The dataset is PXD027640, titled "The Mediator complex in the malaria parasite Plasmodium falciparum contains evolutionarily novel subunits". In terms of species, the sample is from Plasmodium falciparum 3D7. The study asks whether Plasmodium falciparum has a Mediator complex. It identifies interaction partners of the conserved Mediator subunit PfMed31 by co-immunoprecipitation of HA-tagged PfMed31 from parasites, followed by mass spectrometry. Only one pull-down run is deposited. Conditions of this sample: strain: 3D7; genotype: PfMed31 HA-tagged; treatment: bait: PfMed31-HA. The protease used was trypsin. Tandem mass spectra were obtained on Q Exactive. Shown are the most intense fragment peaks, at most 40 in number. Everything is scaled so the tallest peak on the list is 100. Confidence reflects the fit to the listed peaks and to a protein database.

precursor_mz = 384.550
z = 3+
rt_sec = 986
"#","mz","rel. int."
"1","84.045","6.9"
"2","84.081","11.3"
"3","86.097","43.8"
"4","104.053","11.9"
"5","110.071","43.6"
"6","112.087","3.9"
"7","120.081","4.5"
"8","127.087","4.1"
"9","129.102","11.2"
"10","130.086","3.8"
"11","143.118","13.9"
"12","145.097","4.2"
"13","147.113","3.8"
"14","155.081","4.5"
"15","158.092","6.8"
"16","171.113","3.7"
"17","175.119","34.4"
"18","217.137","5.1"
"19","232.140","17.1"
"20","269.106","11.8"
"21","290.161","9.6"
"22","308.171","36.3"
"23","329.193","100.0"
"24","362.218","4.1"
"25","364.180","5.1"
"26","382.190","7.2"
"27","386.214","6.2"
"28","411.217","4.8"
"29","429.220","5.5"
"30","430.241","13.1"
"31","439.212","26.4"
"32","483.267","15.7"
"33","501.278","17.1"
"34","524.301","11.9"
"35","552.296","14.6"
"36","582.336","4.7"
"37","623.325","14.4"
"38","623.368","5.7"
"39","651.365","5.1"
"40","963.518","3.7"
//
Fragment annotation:
y1+ +R	175.119
y2+ +G	232.140
y3+ +P	329.193
y4+ +T	430.241
y5+ +A	501.278
b2+ +GI	171.113
b3+ +H	308.171
b4+ +M	439.212
b5+ +I	552.296
b6+ +V	651.365
y1-NH3+	158.092
y5-H2O+	483.267
y6-H2O+	582.336
y9-H2O+	963.518
b3-H2O+	290.161
a2+	143.118
a4+	411.217
a5+	524.301
a6+	623.368
internal PG-CO	127.087
internal PG	155.081
internal HM	269.106
internal IHM	382.190
imm L/I	86.097
imm M	104.053
imm H	110.071
imm R-NH3	112.087
Hits:
1) GIHMIVATPGR (almost certain, 99%)
Chemical formula: C50H86N16O13S
Share of listed intensity explained: 85%
Backbone bonds with an ion: 9 of 10